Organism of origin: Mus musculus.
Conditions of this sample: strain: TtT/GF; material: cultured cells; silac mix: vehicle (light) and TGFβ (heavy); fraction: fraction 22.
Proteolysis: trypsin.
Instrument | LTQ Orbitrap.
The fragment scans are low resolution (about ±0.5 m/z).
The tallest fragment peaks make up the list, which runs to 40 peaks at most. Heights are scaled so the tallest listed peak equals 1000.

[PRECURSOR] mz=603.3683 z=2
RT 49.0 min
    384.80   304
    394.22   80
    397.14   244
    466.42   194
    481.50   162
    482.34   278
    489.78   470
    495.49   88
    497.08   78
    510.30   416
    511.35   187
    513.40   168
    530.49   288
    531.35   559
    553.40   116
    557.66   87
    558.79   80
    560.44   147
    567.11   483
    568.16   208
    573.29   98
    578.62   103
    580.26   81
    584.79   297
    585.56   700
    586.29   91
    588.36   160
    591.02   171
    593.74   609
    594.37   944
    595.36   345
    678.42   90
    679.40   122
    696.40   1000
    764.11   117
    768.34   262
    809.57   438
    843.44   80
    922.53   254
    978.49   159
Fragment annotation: 394.22 y3 | 481.50 y4 | 595.36 y5 | 696.40 y6 | 809.57 y7 | 922.53 y8 | 397.14 b4 | 510.30 b5 | 678.42 y6-H2O | 679.40 y6-NH3 | 594.37 precursor-H2O++ | 511.35 b5 13C
Matches:
  LAVLITNSNVR[Label:13C(6)] - almost certain
PTMs: a heavy SILAC label on R11; Mass error: -1.2 ppm; Share of listed intensity explained: 40%; Bonds covered: 6 of 10; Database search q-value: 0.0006; Measured neutral mass: 1204.722 Da; Order not shown by the fragments: L1-V3, N9-R11